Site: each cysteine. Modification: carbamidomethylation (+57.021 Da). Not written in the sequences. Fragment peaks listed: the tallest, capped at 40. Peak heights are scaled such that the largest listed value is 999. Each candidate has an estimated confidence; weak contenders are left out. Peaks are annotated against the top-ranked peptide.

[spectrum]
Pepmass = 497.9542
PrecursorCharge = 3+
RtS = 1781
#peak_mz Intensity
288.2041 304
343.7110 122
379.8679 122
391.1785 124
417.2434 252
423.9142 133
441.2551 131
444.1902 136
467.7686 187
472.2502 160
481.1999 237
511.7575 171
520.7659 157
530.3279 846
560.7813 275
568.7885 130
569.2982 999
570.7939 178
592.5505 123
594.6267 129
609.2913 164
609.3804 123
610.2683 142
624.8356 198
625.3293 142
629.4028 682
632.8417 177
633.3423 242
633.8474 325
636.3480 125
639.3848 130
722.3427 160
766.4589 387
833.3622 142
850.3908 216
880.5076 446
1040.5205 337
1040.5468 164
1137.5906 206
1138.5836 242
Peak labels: [(288.2041, "y2"), (379.8679, "y9+++"), (417.2434, "y3"), (511.7575, "y8-H2O++"), (520.7659, "y8++"), (530.3279, "y4"), (560.7813, "y9-NH3++"), (569.2982, "y9++"), (624.8356, "y10-NH3++"), (629.4028, "y5"), (633.3423, "y10++"), (633.8474, "y10++ isotope"), (766.4589, "y6"), (880.5076, "y7"), (1040.5205, "y8"), (1137.5906, "y9")]
What it could be: {"IIKPCNHVLEIR": "99%"}
Chemical formula: C66H114N20O17S
Share of listed intensity explained: 62%
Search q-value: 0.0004
Precursor neutral mass: 1490.841 Da

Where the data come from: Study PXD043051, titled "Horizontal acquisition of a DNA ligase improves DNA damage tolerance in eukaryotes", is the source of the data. Derived from Adineta vaga. Sample conditions: material: whole animal soluble protein extract. Protease used: trypsin. Analysis was carried out on timsTOF Pro.